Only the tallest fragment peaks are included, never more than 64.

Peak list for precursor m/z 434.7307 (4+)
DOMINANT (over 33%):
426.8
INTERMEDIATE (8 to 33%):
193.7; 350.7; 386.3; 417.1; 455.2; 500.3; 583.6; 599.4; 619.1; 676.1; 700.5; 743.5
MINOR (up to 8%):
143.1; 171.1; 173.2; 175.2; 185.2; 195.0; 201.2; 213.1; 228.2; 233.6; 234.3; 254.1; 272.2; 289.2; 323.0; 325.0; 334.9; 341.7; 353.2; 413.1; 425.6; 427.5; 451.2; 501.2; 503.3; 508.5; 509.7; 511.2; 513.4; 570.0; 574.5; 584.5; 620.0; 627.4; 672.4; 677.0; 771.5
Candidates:
#1 VIYHLH[Carbamidomethyl]PTFANPNR [weak, 45%]
#2 VIYH[Carbamidomethyl]LHPTFANPNR [very weak, 20%]
The doubt is over which residue is modified.
Peak identities, assuming the first: a2 at 185.2, y3++ at 193.7, b2 at 213.1, y2-NH3 at 272.2, y2 at 289.2, y3 at 386.3, y4 at 500.3, y4 isotope at 501.2, b9++ at 583.6, b10++ at 619.1, b11++ at 676.1, y6-H2O at 700.5

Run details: Material from Saccharomyces cerevisiae was analysed. Digest: trypsin. The measurements were made on Orbitrap Fusion. The fragment scans are low resolution (about ±0.5 m/z).